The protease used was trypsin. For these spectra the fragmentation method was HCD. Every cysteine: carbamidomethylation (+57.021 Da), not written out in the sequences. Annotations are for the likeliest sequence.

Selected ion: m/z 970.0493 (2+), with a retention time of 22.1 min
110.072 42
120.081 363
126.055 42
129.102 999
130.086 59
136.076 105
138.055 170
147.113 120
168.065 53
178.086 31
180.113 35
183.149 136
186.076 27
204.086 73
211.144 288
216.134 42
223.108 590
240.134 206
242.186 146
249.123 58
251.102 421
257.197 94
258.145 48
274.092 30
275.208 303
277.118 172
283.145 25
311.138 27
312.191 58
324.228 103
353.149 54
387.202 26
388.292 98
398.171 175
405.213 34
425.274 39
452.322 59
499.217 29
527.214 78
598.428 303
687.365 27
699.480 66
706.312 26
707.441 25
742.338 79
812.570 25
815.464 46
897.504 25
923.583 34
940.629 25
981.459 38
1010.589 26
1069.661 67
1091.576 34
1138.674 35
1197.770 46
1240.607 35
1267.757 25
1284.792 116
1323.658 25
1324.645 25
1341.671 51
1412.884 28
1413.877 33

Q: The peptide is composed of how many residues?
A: It has 16 residues.

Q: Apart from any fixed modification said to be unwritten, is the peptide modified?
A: No, none.

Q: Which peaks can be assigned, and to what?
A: [(120.081, "imm(F)"), (129.102, "y1-H2O"), (130.086, "y1-NH3"), (136.076, "imm(Y)"), (147.113, "y1"), (183.149, "PL-CO internal"), (211.144, "PL internal"), (216.134, "KS internal"), (223.108, "a2"), (240.134, "EK-H2O internal"), (242.186, "IK internal"), (249.123, "FE-CO internal"), (251.102, "b2"), (257.197, "y2-H2O"), (258.145, "EK internal"), (275.208, "y2"), (277.118, "FE internal"), (283.145, "YF-CO internal"), (311.138, "YF internal"), (312.191, "LTP internal"), (324.228, "PLI internal"), (387.202, "FEK-H2O internal"), (388.292, "y3"), (398.171, "b3"), (405.213, "FEK internal"), (425.274, "LTPL internal"), (452.322, "PLIK internal"), (499.217, "a4"), (527.214, "b4"), (598.428, "y5"), (699.480, "y6"), (742.338, "b6"), (981.459, "b8-H2O"), (1069.661, "y9"), (1267.757, "y11-NH3"), (1284.792, "y11"), (1323.658, "b11-H2O"), (1324.645, "b11-NH3"), (1341.671, "b11"), (1412.884, "y12"), (1413.877, "y12 iso1")]

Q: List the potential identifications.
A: SYFEKSKEQLTPLIKK
ID confidence: confident

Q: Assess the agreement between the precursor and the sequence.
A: The theoretical value, m/z 970.0486, yields a relative error of +0.7 ppm.

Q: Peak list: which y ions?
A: y1, y2, y3, y5, y6, y9, y11 and y12.